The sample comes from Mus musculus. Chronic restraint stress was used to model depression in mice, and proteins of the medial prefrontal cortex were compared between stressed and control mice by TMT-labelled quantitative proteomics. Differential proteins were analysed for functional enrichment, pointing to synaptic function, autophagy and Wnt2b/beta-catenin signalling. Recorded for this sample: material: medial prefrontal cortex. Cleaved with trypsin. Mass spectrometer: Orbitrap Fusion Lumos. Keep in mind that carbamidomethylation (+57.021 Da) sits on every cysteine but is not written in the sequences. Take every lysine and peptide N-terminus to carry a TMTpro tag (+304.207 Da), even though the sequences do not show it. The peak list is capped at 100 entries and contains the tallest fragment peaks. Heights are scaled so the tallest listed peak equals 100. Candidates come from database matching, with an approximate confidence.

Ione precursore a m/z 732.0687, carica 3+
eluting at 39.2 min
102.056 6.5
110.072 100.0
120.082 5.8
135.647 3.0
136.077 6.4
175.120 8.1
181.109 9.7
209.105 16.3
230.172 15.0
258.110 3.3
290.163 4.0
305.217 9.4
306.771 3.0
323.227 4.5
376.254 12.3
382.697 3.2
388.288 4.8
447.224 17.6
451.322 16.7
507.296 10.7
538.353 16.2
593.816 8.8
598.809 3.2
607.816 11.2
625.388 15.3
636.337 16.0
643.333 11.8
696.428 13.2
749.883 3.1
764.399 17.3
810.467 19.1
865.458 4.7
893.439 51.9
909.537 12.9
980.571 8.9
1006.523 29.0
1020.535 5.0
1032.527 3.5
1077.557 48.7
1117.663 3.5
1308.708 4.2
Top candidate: AMEQELAHAVNASSK
Probability correct: 99%
Alternative assignments: -
Calculated mass: 2193.1709 Da | Mass error: +6.1 ppm | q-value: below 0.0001 | Source protein: Diacylglycerol kinase delta (Dgkd, E9PUQ8) | Position in protein: 1006-1020 | Precursor neutral mass: 2193.184 Da
Identified fragments: 451.32: y(1), 538.35: y(2), 625.39: y(3), 696.43: y(4), 810.47: y(5), 909.54: y(6), 980.57: y(7), 376.25: b(1), 507.30: b(2), 636.34: b(3), 764.40: b(4), 893.44: b(5), 1006.52: b(6), 1077.56: b(7), 607.82: b(8)²⁺, 643.33: b(9)²⁺, 749.88: b(11)²⁺, 598.81: b(8)-H2O²⁺, 181.11: int. AH-CO, 209.11: int. AH, 258.11: int. EQ, 102.06: imm. E, 110.07: imm. H, 305.22: cleaved tag